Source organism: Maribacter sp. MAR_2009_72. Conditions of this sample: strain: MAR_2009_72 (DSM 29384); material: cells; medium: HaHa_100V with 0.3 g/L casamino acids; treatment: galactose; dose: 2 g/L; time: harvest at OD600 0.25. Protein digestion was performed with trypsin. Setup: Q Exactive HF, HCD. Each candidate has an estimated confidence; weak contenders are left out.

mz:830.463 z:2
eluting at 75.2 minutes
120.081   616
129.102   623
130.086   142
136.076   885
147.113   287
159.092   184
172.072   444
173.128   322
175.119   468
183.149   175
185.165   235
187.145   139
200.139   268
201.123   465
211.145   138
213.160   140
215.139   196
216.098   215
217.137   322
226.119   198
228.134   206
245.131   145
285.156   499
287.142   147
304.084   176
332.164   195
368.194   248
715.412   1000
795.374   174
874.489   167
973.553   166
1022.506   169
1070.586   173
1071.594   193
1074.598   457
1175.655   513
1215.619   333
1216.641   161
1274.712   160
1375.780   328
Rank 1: NGITVTTVDLSEILGK
P(correct): 99%
Alternatives: none in contention
Modifications: none; Explained intensity: 33%; Cleavages seen: 8 of 15; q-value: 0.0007; Measured neutral mass: 1658.911 Da; Order not fixed by the main ion series: N1-G2, D9-G15
Peak identities: 129.102 [y1-H2O], 130.086 [y1-NH3], 147.113 [y1], 172.072 [b2], 285.156 [b3], 368.194 [b4-H2O], 874.489 [y8], 973.553 [y9], 1074.598 [y10], 1175.655 [y11], 1274.712 [y12], 1375.780 [y13]